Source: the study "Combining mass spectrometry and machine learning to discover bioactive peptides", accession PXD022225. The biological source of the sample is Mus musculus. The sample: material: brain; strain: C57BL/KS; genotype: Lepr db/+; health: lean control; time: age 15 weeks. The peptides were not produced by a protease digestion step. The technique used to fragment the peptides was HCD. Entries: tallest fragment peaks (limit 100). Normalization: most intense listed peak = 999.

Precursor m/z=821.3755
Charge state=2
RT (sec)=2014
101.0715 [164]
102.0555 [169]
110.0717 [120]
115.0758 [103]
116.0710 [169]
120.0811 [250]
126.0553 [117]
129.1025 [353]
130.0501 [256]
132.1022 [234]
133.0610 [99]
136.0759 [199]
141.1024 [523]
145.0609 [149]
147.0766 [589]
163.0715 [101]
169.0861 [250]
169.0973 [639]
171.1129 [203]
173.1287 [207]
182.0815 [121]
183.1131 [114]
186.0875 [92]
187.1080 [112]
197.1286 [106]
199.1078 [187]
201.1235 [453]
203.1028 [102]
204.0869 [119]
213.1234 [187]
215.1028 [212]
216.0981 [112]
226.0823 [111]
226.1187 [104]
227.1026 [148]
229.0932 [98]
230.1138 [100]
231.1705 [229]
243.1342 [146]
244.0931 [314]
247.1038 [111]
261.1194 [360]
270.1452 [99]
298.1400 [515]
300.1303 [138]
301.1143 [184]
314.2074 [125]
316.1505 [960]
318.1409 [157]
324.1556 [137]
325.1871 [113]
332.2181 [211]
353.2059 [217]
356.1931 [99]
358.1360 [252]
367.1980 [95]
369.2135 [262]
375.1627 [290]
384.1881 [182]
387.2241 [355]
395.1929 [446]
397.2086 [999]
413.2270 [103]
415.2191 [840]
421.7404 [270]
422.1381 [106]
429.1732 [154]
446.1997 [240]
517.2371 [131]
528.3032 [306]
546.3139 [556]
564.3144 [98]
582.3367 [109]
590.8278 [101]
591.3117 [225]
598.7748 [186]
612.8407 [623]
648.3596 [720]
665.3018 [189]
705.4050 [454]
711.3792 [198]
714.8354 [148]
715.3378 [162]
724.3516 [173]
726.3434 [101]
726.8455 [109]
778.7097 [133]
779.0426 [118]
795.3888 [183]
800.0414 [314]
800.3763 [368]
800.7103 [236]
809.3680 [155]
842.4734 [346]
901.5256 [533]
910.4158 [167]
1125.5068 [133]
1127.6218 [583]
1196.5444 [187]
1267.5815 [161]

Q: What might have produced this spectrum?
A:
  TPPGEELADSQAAGGNQ, probability 99%

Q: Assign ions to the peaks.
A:
| m/z | ion |
|---|---|
| 101.0715 | imm Q |
| 102.0555 | imm E |
| 130.0501 | y1-NH3 |
| 147.0766 | y1 |
| 171.1129 | a2 |
| 199.1078 | b2 |
| 244.0931 | y2-NH3 |
| 261.1194 | y2 |
| 300.1303 | y3-H2O |
| 301.1143 | y3-NH3 |
| 318.1409 | y3 |
| 358.1360 | y4-NH3 |
| 375.1627 | y4 |
| 429.1732 | y5-NH3 |
| 446.1997 | y5 |
| 517.2371 | y6 |
| 724.3516 | b7 |
| 795.3888 | b8 |
| 910.4158 | b9 |
| 1125.5068 | b11 |
| 1196.5444 | b12 |
| 1267.5815 | b13 |